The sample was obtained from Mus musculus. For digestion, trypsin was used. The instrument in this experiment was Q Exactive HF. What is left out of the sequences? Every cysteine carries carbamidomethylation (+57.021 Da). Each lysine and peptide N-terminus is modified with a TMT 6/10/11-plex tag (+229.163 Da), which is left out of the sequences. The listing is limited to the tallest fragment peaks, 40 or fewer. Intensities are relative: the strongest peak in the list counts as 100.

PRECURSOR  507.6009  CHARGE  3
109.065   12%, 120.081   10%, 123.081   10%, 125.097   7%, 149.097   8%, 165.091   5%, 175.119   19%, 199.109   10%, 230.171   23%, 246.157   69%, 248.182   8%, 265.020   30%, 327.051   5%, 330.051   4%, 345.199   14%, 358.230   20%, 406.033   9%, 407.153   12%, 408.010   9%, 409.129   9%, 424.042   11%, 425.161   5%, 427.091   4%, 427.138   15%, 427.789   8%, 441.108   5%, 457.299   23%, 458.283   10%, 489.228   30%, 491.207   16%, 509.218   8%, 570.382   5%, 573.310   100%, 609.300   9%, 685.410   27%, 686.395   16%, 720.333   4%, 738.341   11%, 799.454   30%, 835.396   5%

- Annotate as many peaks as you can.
  175.119 -> y1 +R, 246.157 -> y2 +A, 609.300 -> y5 +TFD, 738.341 -> y6 +E, 835.396 -> y7 +P, 345.199 -> b1 +D, 458.283 -> b2 +I, 573.310 -> b3 +D, 686.395 -> b4 +L, 720.333 -> y6-H2O, 120.081 -> F immonium, 230.171 -> whole tag

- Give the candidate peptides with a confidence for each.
  DIDLPETFDAR
Conf.: firm
Other possibilities: none close

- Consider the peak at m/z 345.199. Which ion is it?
  m/z: 345.199 | Ion: b1 | Description: the first residue (D), charge 1+

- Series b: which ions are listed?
  b1, b2, b3 and b4.

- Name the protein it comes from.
  Cathepsin B (Ctsb, P10605), residues 77 to 87.

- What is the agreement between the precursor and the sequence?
  +5.7 ppm, based on a calculated m/z of 507.5980.